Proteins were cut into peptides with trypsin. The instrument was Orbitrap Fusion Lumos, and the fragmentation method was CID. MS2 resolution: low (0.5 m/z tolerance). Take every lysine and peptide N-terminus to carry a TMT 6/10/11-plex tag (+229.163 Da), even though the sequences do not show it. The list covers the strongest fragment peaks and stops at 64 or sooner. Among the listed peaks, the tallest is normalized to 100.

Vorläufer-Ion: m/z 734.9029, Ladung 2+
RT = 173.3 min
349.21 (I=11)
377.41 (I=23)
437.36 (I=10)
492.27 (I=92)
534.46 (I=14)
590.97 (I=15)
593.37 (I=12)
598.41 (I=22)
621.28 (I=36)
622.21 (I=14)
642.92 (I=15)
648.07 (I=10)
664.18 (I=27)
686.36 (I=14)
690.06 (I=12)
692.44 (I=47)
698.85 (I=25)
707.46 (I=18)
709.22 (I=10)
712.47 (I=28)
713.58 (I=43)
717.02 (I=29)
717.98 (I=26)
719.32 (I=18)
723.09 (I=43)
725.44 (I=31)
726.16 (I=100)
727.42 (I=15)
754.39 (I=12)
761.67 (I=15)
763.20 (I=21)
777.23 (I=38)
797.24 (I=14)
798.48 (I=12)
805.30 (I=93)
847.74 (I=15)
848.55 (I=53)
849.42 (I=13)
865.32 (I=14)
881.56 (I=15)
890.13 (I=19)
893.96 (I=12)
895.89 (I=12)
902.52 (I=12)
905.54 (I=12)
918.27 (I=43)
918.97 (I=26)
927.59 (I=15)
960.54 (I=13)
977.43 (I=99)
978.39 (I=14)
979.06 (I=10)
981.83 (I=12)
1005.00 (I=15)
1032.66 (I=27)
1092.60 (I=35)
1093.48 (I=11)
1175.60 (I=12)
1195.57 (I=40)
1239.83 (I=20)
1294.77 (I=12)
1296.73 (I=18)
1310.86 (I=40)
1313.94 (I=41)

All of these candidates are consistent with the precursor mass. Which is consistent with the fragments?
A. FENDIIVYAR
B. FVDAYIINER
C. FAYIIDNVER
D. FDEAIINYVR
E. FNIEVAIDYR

D

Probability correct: 99%
Assignments: 349.21: a(1); 377.41: b(1); 437.36: y(3); 492.27: b(2); 593.37: a(3); 621.28: b(3); 622.21: b(3) isotope; 664.18: y(5) or a(4); 692.44: b(4); 726.16: precursor-H2O²⁺; 777.23: y(6); 805.30: b(5); 848.55: y(7); 849.42: y(7) isotope; 918.27: b(6); 960.54: y(8)-NH3; 977.43: y(8); 978.39: y(8) isotope; 1032.66: b(7); 1092.60: y(9); 1093.48: y(9) isotope; 1195.57: b(8); 1294.77: b(9)